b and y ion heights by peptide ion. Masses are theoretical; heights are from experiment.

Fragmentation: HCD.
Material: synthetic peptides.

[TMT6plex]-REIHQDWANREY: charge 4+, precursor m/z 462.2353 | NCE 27
[953.4112 5] = y7
[838.3842 17] = y6
[652.3049 62] = y5
[633.3331 3] = b8^2
[628.3979 1] = b3
[597.8145 17] = b7^2
[581.2678 57] = y4
[555.6200 7] = b11^3
[512.6058 2] = b10^3
[504.7748 100] = b6^2
[467.2249 6] = y3
[447.2614 9] = b5^2
[422.5578 4] = b8^3
[419.6957 2] = y6^2
[398.8788 14] = b7^3
[383.2321 28] = b4^2
[336.8523 39] = b6^3
[298.5100 3] = b5^3
[255.8238 2] = b4^3
[182.0812 4] = y1

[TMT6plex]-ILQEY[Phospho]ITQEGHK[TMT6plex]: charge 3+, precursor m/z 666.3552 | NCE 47
[1069.5532 2] = b6
[956.4692 19] = b5
[827.4573 2] = y5
[713.4395 78] = b4
[699.3987 12] = y4
[584.3969 53] = b3
[570.3561 28] = y3
[513.3347 19] = y2
[456.3383 57] = b2
[376.2757 100] = y1
[343.2543 61] = b1
[285.6817 8] = y3^2
[257.1710 19] = y2^2

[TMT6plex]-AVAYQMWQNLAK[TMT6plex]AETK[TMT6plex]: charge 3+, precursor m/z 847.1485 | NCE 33
[1332.8251 15] = y8
[1321.6560 9] = b9
[1218.7822 12] = y7
[1207.6132 13] = b8
[1120.1191 21] = y15^2
[1105.6981 32] = y6
[1082.5848 12] = b15^2
[1079.5546 22] = b7
[1070.5848 46] = y14^2
[1035.0663 32] = y13^2
[1032.0610 18] = b14^2
[967.5397 16] = b13^2
[953.5347 34] = y12^2
[932.0212 58] = b12^2
[893.4752 82] = b6
[889.5054 24] = y11^2
[823.9852 54] = y10^2
[762.4348 79] = b5
[730.9455 29] = y9^2
[677.4031 89] = y4
[666.9162 40] = y8^2
[634.3762 55] = b4
[609.8947 36] = y7^2
[606.3660 47] = y3
[553.3527 43] = y6^2
[517.8342 36] = y5^2
[477.3234 72] = y2
[471.3128 89] = b3
[400.2757 100] = b2
[376.2757 80] = y1
[301.2073 97] = b1

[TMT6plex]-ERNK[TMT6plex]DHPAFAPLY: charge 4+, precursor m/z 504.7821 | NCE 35
[1101.6417 1] = b5
[812.9517 10] = b10^2
[777.4331 7] = b9^2
[703.8989 4] = b8^2
[668.3803 1] = b7^2
[619.8539 9] = b6^2
[612.3491 2] = b12^3
[574.6544 9] = b11^3
[551.3245 55] = b5^2
[542.3035 100] = b10^3
[518.6245 86] = b9^3
[469.6017 63] = b8^3
[445.9226 10] = b7^3
[413.5717 17] = b6^3
[392.2180 2] = y3
[367.8854 13] = b5^3
[359.2128 1] = b1
[295.1652 1] = y2
[182.0812 53] = y1

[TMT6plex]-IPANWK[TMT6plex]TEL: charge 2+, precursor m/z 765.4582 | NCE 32
[1187.6622 75] = y8
[1090.6094 2] = y7
[1019.5723 4] = y6
[905.5294 4] = y5
[811.4664 2] = b5
[719.4501 6] = y4
[699.9109 15] = b8^2
[635.3896 6] = b7^2
[625.3871 3] = b4
[594.3347 12] = y8^2
[584.8658 9] = b6^2
[511.3441 3] = b3
[343.2543 100] = b1

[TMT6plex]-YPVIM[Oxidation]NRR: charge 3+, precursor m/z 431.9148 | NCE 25
[963.5171 1] = b6
[849.4742 2] = b5
[705.3824 2] = y5
[702.4388 18] = b4
[592.2984 5] = y4
[589.3547 100] = b3
[560.3127 26] = b7^2
[490.2863 7] = b2
[451.2555 21] = y7^2
[445.2630 8] = y3
[393.2336 68] = b1
[353.1949 3] = y5^2
[331.2201 2] = y2
[296.6528 3] = y4^2
[223.1351 13] = y3^2
[175.1190 37] = y1
[166.1137 7] = y2^2

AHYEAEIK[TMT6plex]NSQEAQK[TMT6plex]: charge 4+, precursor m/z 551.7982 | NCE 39
[832.4726 2] = y5
[815.4072 8] = b12^2
[814.3730 4] = b7
[750.8859 8] = b11^2
[704.4140 29] = y4
[701.2889 40] = b6
[695.9064 3] = y8^2
[686.8566 9] = b10^2
[643.3406 13] = b9^2
[586.3191 50] = b8^2
[575.3714 59] = y3
[572.2463 23] = b5
[543.9406 2] = b12^3
[504.3343 95] = y2
[501.2092 19] = b4
[458.2401 11] = b10^3
[391.2151 1] = b8^3
[376.2757 100] = y1
[372.1666 34] = b3
[351.1481 3] = b6^2
[288.1894 2] = y3^2
[252.6708 5] = y2^2
[209.1033 92] = b2

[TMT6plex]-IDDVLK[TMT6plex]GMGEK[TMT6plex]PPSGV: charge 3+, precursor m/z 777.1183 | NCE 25
[1187.6292 14] = y10
[999.5672 14] = y8
[994.0504 33] = y15^2
[937.5549 95] = b11^2
[936.5369 52] = y14^2
[879.0234 100] = y13^2
[829.4892 14] = y12^2
[813.5032 19] = y6
[785.4606 10] = b5
[772.9471 14] = y11^2
[758.9259 48] = b10^2
[694.4046 10] = b9^2
[672.3766 5] = b4
[665.8939 43] = b8^2
[600.3737 14] = b7^2
[573.3082 62] = b3
[571.8629 43] = b6^2
[458.2812 29] = b2
[456.2453 67] = y5
[343.2543 14] = b1

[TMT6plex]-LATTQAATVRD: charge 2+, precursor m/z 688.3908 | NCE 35
[1033.5272 92] = y10
[987.5672 21] = b8
[962.4902 39] = y9
[886.5195 36] = b7
[861.4424 23] = y8
[815.4824 27] = b6
[760.3948 10] = y7
[744.4453 43] = b5
[632.3362 13] = y6
[621.8720 100] = b10^2
[616.3867 15] = b4
[561.2991 10] = y5
[515.3391 24] = b3
[414.2914 54] = b2
[389.2143 11] = y3
[343.2543 83] = b1
[290.1459 11] = y2